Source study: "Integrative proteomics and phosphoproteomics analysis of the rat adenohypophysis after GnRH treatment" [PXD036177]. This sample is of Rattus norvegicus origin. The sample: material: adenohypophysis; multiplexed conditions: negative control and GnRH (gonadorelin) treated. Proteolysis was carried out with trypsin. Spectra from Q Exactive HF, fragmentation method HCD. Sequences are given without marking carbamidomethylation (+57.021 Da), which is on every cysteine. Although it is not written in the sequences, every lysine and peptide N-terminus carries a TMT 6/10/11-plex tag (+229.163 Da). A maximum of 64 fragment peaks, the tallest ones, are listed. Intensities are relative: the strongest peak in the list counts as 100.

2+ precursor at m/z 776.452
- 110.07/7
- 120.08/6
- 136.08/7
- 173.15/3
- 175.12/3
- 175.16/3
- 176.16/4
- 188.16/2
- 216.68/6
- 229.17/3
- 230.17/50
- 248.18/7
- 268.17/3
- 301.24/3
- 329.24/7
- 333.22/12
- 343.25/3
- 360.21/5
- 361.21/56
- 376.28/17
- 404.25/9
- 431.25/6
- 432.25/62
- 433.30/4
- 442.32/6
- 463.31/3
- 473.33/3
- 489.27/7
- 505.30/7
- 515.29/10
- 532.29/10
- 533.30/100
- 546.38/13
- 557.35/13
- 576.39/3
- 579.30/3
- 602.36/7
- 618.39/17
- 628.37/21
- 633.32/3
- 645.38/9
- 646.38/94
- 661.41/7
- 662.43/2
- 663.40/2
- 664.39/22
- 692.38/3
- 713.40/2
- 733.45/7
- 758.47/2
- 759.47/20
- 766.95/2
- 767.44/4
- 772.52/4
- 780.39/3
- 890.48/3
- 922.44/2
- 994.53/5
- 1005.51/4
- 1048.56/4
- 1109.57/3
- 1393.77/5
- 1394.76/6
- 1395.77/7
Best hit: MANSFPVLSK
Probability: 99%
Share of listed intensity explained: 31%; Bond coverage: 7 of 9; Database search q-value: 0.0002; Protein match: CWC25 spliceosome-associated protein homolog (Cwc25, A0A8I5ZK98); Residues: 234-243; Taxon: Rattus norvegicus; Precursor neutral mass: 1550.889 Da; Order not shown by the fragments: N3-S4, P6-V7
Marked peaks:
* 376.28 = y1 +K
* 463.31 = y2 +S
* 576.39 = y3 +L
* 772.52 = y5 +PV
* 361.21 = b1 +M
* 432.25 = b2 +A
* 633.32 = b4 +NS
* 780.39 = b5 +F
* 333.22 = a1
* 404.25 = a2
* 120.08 = imm(F)
* 230.17 = intact tag